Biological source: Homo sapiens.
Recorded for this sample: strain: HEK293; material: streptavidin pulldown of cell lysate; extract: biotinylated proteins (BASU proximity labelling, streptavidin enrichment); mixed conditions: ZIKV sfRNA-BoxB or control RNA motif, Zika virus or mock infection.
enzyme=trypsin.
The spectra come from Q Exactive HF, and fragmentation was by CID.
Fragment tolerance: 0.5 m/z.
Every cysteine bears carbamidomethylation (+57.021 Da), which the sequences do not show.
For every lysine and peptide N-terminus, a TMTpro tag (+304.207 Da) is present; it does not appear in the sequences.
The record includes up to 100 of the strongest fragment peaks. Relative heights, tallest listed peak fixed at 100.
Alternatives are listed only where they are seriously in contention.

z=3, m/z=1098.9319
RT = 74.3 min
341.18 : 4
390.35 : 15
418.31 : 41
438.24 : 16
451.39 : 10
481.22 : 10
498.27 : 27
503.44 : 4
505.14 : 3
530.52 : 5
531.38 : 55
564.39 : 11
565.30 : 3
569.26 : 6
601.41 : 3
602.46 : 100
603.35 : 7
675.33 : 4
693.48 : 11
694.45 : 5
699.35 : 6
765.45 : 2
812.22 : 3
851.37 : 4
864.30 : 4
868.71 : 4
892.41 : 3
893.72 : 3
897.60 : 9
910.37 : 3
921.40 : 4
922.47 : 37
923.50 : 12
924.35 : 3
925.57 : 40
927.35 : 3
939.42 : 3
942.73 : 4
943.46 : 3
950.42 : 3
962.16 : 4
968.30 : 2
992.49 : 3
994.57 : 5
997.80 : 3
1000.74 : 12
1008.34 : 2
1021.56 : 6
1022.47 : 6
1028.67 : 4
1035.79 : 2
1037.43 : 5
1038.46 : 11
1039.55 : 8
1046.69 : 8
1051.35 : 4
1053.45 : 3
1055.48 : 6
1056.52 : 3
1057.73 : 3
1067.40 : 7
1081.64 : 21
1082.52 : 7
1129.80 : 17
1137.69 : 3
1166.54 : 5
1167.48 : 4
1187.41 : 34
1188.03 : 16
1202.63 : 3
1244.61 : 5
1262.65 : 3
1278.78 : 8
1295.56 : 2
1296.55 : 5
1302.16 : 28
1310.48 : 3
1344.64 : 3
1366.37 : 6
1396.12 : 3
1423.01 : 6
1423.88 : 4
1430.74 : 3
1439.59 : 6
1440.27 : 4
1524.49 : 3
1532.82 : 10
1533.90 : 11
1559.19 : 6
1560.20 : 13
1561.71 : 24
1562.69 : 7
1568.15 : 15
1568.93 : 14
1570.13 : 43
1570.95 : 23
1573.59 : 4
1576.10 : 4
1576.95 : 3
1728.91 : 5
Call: LSSGNEENKKEEDNDEIK [secure]
Calculated mass: 3293.7733 Da
Precursor error: +0.2 ppm
Matched intensity: 27%
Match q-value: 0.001
Source protein: Cysteine and histidine-rich domain-containing protein 1 (CHORDC1, Q9UHD1)
Protein's organism: Homo sapiens
Precursor neutral mass: 3293.774 Da
Peak labels: 390.35 a(1), 418.31 b(1), 451.39 y(1), 564.39 y(2), 565.30 y(2)+i, 693.48 y(3), 694.45 y(3)+i, 892.41 b(6), 922.47 y(5), 923.50 y(5)+i, 1000.74 b(10)²⁺, 1021.56 b(7), 1129.80 b(12)²⁺, 1137.69 y(11)²⁺, 1166.54 y(7), 1167.48 y(7)+i, 1187.41 b(13)²⁺, 1295.56 y(8), 1302.16 b(15)²⁺, 1366.37 b(16)²⁺